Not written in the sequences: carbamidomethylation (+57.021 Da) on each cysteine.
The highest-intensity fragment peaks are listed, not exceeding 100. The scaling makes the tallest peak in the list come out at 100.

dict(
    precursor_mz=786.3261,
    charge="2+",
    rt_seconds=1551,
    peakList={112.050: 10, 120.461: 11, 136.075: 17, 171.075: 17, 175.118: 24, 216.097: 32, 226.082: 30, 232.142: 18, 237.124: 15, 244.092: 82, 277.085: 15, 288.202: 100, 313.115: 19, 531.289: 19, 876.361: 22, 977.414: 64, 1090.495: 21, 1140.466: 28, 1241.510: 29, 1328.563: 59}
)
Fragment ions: 175.118 (y1 +R), 288.202 (y2 +I), 531.289 (y4 +QD), 876.361 (y7 +DDD), 977.414 (y8 +T), 1140.466 (y9 +Y), 1241.510 (y10 +T), 1328.563 (y11 +S), 244.092 (b2 +NE), 226.082 (b2-H2O), 313.115 (b3-H2O), 216.097 (a2), 136.075 (imm. Y)
Possible peptides:
1. NESTYTDDDQDIR (confidence 0.99)
Molecular formula: C62H94N18O30; Monoisotopic mass: 1570.6383 Da; Matched intensity: 83%; Backbone bonds with an ion: 8 of 12; Stretches of unproven order: N1-E2, Q10-D11

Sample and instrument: Digestion enzyme: trypsin. The mass spectrometer used for acquisition was Q Exactive.